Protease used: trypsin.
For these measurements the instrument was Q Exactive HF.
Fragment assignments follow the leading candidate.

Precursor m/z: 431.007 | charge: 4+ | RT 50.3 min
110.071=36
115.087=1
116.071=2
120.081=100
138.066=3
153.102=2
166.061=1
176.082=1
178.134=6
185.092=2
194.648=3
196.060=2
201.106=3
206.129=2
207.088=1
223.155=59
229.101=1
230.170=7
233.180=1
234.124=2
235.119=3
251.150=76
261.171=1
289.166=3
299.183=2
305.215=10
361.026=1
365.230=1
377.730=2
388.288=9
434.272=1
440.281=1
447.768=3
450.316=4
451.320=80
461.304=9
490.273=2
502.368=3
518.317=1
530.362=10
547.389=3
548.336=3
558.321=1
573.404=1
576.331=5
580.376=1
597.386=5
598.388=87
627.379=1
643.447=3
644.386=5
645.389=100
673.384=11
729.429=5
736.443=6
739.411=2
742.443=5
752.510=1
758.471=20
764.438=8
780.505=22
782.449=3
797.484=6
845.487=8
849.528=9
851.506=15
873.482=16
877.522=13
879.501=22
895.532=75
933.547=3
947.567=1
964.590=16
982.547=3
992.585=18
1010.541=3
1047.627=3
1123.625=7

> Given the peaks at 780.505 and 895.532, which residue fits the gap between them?
It works out to 115.027, which fits aspartate (D) (residue mass 115.027).

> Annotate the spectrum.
[(451.320, "y1"), (598.388, "y2"), (729.429, "y3"), (251.150, "b2"), (780.505, "b4"), (895.532, "b5"), (299.183, "b5^3"), (992.585, "b6"), (1123.625, "b7"), (580.376, "y2-18"), (877.522, "b5-18"), (223.155, "a2"), (752.510, "a4"), (964.590, "a6"), (201.106, "int. PM-28"), (229.101, "int. PM"), (502.368, "int. PK(+304.21)-28"), (530.362, "int. PK(+304.21)"), (548.336, "int. K(+304.21)D"), (643.447, "int. LPK(+304.21)"), (645.389, "int. PK(+304.21)D"), (742.443, "int. PK(+304.21)DP"), (758.471, "int. LPK(+304.21)D"), (873.482, "int. PK(+304.21)DPM"), (110.071, "immonium H"), (120.081, "immonium F"), (305.215, "intact tag")]

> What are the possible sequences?
HLPK(+304.21)DPMFK(+304.21) - very strong, 99%